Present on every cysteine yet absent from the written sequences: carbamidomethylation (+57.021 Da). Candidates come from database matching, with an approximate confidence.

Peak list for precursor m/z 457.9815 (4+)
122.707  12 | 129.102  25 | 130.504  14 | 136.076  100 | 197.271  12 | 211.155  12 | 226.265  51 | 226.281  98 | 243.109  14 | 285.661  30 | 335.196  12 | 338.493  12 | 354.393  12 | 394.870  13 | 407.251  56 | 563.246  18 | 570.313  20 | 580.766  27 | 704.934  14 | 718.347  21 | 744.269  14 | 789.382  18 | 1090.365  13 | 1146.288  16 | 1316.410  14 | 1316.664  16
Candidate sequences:
1) RLHYVEGGQAGNREDK, probability 0.90
Modified residues: none
Monoisotopic mass: 1827.8976 Da
Error: -0.4 ppm
Intensity explained: 49%
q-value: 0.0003
Residues whose order the peaks leave open: R1-H3, E6-Q9, G11-K16
Marked peaks:
129.102: y1-H2O
136.076: imm(Y)
243.109: internal-GGQ
285.661: b4++
335.196: b5++
407.251: b3
570.313: b4
580.766: y11++
718.347: y6
789.382: y7

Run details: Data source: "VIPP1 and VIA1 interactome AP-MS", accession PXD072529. Species in the dataset: Synechocystis sp. PCC 6803 and Chlamydomonas reinhardtii. The sample was digested using trypsin. Method used for fragmentation: HCD.